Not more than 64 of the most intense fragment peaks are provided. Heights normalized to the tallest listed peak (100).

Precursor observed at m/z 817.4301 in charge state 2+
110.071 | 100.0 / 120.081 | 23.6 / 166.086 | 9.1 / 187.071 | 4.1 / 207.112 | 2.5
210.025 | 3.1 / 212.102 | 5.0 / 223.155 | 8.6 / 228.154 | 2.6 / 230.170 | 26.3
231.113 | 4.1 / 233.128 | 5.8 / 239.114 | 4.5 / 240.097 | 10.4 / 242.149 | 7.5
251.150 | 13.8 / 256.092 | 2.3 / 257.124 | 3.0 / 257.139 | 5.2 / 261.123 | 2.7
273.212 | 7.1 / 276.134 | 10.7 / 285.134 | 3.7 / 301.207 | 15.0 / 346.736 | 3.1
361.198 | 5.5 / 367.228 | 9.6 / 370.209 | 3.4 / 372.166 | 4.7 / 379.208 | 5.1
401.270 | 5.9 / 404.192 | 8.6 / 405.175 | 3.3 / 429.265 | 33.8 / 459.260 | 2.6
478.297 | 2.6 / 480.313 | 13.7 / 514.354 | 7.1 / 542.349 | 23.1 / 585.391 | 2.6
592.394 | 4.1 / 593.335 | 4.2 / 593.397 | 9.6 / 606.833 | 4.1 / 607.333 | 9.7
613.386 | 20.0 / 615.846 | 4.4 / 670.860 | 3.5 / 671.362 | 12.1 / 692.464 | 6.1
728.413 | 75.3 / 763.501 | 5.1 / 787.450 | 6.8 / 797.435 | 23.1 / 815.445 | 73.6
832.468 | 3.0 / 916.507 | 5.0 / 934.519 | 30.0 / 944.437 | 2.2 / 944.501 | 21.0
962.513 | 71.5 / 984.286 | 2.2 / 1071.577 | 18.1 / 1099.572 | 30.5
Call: [TMT6plex]-AQLADSFHLQQF
Certainty: 99%
Mods: a TMT 6/10/11-plex tag on the N-terminus
Monoisotopic mass: 1632.8463 Da
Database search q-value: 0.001
Protein: Spectrin alpha chain, non-erythrocytic 1 (Sptan1, P16546)
Taxon: Mus musculus
Measured neutral mass: 1632.846 Da
Peptide ends: one end was not made by the enzyme
Interpreted peaks: 110.071 is Imm-H, 728.413 is b5, 815.445 is b6, 962.513 is b7, 429.265 is b2, 1099.572 is b8, 934.519 is a7, 230.170 is tag ion, 120.081 is Imm-F, 542.349 is b3, 797.435 is b6-H2O, 944.501 is b7-H2O, 613.386 is b4, 1071.577 is a8, 301.207 is b1, 251.150 is int. HL, 276.134 is y2-H2O, 166.086 is y1, 223.155 is int. HL-CO, 404.192 is y3-H2O, 242.149 is int. QL, 273.212 is a1, 514.354 is a3, 787.450 is a6, 401.270 is a2, 257.139 is int. FH-CO, 379.208 is int. HLQ, 372.166 is int. SFH, 606.833 is b9²⁺, 187.071 is int. AD, 285.134 is int. FH, 670.860 is b10²⁺, 370.209 is int. LQQ, 405.175 is y3-NH3, 257.124 is int. QQ, 585.391 is a4

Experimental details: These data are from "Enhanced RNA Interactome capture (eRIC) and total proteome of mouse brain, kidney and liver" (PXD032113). The sample derives from Mus musculus. enzyme=trypsin. Spectrometer: Orbitrap Fusion Lumos.